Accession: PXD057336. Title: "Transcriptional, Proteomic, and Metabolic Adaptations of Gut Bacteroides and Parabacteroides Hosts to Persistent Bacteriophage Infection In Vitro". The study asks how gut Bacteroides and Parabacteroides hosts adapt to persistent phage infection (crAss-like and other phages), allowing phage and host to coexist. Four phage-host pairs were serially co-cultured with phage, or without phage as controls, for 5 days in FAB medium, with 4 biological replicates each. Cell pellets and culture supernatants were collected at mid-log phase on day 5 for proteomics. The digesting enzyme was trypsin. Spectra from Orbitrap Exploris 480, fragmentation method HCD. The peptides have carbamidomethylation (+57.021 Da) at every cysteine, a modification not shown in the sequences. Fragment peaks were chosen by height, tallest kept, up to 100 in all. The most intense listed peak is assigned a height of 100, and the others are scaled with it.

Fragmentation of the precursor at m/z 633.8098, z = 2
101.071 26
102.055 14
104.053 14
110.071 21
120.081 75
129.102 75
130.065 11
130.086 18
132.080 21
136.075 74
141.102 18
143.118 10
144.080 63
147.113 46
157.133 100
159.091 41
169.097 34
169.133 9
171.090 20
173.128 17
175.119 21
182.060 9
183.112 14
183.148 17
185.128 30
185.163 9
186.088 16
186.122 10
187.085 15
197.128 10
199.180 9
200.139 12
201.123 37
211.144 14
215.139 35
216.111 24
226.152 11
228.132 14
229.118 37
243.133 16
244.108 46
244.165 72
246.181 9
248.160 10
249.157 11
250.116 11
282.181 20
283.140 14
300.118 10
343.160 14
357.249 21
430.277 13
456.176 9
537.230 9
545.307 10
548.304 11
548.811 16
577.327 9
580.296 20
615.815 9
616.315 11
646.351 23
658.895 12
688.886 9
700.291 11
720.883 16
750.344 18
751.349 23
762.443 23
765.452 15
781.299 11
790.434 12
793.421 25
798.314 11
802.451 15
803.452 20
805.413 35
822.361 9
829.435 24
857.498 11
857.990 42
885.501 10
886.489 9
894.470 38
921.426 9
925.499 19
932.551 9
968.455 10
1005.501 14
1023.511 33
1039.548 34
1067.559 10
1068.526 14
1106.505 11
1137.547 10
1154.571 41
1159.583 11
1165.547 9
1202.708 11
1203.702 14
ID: GWETFTDAAIR
Estimated confidence: 0.99
Modified residues: none; Calculated mass: 1265.6041 Da; Share of listed intensity explained: 18%; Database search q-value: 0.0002; Order not shown by the fragments: G1-W2, A8-I10
Assignments: 175.119 (y1) | 430.277 (y4) | 545.307 (y5) | 646.351 (y6) | 793.421 (y7) | 894.470 (y8) | 1023.511 (y9) | 244.108 (b2) | 1005.501 (y9-H2O) | 216.111 (a2) | 102.055 (Imm-E) | 120.081 (Imm-F) | 159.091 (Imm-W)
Probably co-isolated: IDNYEYLLPK [z=2] - 147.113 (y1) | 229.118 (b2) | 244.165 (y2) | 343.160 (b3) | 357.249 (y3) | 762.443 (y6) | 925.499 (y7) | 1039.548 (y8) | 1154.571 (y9)